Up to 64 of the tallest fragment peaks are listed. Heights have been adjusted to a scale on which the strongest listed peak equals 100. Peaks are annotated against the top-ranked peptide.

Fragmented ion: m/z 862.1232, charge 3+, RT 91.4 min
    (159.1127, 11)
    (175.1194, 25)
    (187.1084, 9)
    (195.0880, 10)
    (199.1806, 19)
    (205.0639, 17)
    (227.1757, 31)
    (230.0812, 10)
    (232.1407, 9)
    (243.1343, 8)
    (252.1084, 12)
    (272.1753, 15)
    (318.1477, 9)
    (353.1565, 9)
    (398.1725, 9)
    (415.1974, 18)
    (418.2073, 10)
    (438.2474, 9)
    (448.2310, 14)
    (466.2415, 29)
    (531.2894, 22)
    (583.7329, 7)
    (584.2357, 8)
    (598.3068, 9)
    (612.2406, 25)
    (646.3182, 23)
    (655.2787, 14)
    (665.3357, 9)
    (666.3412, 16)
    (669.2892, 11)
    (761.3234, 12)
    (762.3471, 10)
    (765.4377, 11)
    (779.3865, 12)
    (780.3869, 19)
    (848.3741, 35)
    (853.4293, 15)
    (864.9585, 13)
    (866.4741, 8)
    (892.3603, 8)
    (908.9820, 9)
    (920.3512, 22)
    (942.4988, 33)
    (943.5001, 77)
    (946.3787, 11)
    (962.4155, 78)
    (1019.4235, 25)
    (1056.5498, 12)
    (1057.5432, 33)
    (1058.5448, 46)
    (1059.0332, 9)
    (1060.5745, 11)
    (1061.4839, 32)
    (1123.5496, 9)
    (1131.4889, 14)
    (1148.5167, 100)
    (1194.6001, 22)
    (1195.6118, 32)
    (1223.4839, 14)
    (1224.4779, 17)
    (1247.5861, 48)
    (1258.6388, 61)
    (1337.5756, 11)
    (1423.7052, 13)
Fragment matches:
m/z 175.1194: y(1)
m/z 199.1806: a(2)
m/z 227.1757: b(2)
m/z 765.4377: y(7)
m/z 864.9585: y(17)++
m/z 866.4741: y(8)
m/z 1058.5448: y(21)++
m/z 1060.5745: y(10)
Proposed sequence: LLLENDASPNLATTAGHTPLHTAAR [0.90]
Modified residues: none | Molecular formula: C111H182N34O37 | Monoisotopic mass: 2583.3405 Da | Precursor error: +2.8 ppm | Matched intensity: 13% | Backbone bonds with an ion: 7 of 24 | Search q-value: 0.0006 | Taxon: Rattus norvegicus | Neutral mass: 2583.348 Da | Residues the ladder does not order: L3-E4, N5-S8, P9-A15, G16-H17, P19-A24
Probable co-eluting peptide: YM[Oxidation]NGHSDVVM[Oxidation]GLVSVNSDDLNER (3+, m/z 861.72): y(3) 418.2073, y(4) 531.2894, y(5) 646.3182, y(7) 848.3741, y(8) 962.4155, b(9) 1019.4235, y(9) 1061.4839, y(10) 1148.5167, b(11) 1223.4839, y(11) 1247.5861

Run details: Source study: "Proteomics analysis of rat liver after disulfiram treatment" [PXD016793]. Source species: Rattus norvegicus. Sample details: strain: Sprague-Dawley; material: liver; treatment: disulfiram; dose: 100 mg/kg body weight; medium: standard diet; time: 12 weeks. enzyme=trypsin. MS instrument: Q Exactive | fragmentation: HCD.